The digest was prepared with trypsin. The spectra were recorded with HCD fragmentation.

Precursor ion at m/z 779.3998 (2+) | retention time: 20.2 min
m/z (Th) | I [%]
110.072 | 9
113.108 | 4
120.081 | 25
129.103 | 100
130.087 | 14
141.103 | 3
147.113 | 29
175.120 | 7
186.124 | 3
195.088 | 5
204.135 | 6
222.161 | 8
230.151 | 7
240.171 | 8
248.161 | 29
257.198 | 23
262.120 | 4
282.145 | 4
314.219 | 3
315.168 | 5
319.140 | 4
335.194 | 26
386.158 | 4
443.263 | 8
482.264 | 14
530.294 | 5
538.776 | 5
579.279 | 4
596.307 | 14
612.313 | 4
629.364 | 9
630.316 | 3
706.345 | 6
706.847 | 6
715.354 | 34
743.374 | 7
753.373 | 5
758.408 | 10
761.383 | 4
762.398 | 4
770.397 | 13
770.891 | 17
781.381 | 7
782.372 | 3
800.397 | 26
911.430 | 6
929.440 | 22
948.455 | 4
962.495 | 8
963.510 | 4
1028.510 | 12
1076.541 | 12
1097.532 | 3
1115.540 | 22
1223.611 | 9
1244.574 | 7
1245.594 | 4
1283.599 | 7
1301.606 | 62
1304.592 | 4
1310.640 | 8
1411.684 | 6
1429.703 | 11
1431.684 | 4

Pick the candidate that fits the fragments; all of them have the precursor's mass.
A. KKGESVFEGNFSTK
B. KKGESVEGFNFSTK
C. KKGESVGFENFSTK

Option: B; peptide: KKGESVEGFNFSTK.

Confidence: 99%
Fragment assignments: 120.081 -> immonium F, 129.103 -> y(1)-H2O, 130.087 -> y(1)-NH3, 147.113 -> y(1), 186.124 -> int. KG, 230.151 -> y(2)-H2O, 240.171 -> b(2)-NH3, 248.161 -> y(2), 257.198 -> b(2), 262.120 -> int. FN, 314.219 -> b(3), 315.168 -> int. KGE, 319.140 -> int. GFN, 335.194 -> y(3), 443.263 -> b(4), 482.264 -> y(4), 530.294 -> b(5), 538.776 -> b(10)²⁺, 579.279 -> y(5)-NH3, 596.307 -> y(5), 612.313 -> b(11)²⁺, 629.364 -> b(6), 706.345 -> b(13)²⁺, 706.847 -> y(13)-NH3²⁺, 715.354 -> y(13)²⁺, 743.374 -> y(6), 758.408 -> b(7), 770.397 -> precursor-H2O²⁺, 770.891 -> precursor-NH3²⁺, 800.397 -> y(7), 911.430 -> y(8)-H2O, 929.440 -> y(8), 962.495 -> b(9), 1028.510 -> y(9), 1076.541 -> b(10), 1097.532 -> y(10)-H2O, 1115.540 -> y(10), 1223.611 -> b(11), 1244.574 -> y(11), 1283.599 -> y(12)-H2O, 1301.606 -> y(12), 1310.640 -> b(12), 1411.684 -> b(13), 1429.703 -> y(13)